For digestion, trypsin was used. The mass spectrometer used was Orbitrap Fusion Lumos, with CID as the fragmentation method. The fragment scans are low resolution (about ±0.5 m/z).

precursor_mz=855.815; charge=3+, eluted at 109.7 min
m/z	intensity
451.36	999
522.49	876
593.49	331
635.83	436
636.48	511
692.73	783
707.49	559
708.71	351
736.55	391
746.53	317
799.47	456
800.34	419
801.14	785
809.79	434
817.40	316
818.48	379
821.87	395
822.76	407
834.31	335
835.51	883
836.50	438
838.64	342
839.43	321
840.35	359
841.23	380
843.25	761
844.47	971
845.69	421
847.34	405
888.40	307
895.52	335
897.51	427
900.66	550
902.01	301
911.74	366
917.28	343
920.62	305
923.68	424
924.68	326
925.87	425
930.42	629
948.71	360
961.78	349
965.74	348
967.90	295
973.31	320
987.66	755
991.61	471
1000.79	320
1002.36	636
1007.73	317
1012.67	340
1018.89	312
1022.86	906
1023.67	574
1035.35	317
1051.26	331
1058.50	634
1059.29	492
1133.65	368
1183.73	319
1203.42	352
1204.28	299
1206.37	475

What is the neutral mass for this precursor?
Multiplying (m/z − 1.00728) by 3 gives a neutral mass of 2564.423 Da.

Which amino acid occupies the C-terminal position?
K (lysine).

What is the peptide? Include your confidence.
  [+304.2071]-FDLNEPLHLSFLQNAAK[+304.2071] (prob. 99%)

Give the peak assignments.
451.36 y_1; 522.49 y_2; 593.49 y_3; 635.83 b_8^2; 692.73 b_9^2; 707.49 y_4; 809.79 b_11^2; 835.51 y_5; 836.50 y_5 isotope; 948.71 y_6; 1022.86 b_15^2; 1133.65 b_7

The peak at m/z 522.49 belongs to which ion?
m/z 522.49 is due to y_2, that is, the last 2 residues (AK), charge 1+.

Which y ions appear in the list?
y1, y2, y3, y4, y5 and y6.